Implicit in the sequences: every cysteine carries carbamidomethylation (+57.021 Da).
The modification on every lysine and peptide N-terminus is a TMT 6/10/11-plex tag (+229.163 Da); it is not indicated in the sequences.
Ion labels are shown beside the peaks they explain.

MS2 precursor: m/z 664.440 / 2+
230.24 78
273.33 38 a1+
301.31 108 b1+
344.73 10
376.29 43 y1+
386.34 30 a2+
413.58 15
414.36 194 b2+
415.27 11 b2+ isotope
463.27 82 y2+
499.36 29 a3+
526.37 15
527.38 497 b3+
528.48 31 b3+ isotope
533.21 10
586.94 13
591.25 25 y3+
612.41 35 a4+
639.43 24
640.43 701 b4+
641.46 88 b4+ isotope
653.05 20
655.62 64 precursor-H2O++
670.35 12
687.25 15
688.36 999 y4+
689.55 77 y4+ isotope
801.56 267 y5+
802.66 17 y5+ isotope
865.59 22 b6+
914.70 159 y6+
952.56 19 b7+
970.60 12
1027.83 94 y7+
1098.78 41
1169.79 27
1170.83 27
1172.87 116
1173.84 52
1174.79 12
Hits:
#1 ALLLPQSK	99%
Modified residues: only the fixed ones | Formula: C56[13C]8H112N12[15N]2O15 | Matched intensity: 88% | Cleavages seen: 7 of 7 | Protein match: HECT E3 ubiquitin ligase (PAPYR_11101, A0ABQ8U8Q8) | Measured neutral mass: 1326.865 Da | Order not fixed by the main ion series: none

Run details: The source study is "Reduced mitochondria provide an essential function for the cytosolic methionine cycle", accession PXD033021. Species sampled: Paratrimastix pyriformis. Experimental condition: material: cells; tmt channels: differential centrifugation subcellular fractions (LOPIT). Proteins were cut into peptides with trypsin. Acquisition: CID on Orbitrap Fusion. The fragment scans are low resolution (about ±0.5 m/z).